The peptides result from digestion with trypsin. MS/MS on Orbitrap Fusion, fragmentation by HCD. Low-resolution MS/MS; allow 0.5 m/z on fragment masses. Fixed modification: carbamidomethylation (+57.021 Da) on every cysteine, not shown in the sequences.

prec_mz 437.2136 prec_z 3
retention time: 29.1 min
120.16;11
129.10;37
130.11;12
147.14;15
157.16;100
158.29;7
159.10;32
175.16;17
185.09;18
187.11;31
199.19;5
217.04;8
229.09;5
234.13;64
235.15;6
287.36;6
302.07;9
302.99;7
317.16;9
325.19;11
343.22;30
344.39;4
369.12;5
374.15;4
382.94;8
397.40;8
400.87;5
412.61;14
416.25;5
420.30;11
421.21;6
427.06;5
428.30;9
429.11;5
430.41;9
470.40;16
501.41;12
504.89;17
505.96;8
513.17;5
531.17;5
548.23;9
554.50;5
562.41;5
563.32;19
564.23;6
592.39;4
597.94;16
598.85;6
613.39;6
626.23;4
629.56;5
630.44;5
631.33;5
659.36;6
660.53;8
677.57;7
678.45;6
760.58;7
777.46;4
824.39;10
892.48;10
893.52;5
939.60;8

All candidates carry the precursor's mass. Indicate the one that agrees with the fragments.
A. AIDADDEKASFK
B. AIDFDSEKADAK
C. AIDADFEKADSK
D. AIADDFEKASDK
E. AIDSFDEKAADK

Best fit: C
Matches (b and y ions) = 8 for A, 5 for B, 13 for C, 11 for D and 4 for E.

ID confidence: 0.99
Fragment matches: 120.16 = immonium F; 129.10 = y1-18; 147.14 = y1; 157.16 = a2; 175.16 = y3(2+); 185.09 = b2; 234.13 = y2; 317.16 = b6(2+); 343.22 = a4; 412.61 = y7(2+); 420.30 = y4; 470.40 = y8(2+); 548.23 = y5; 563.32 = y10(2+); 659.36 = y6-18; 824.39 = y7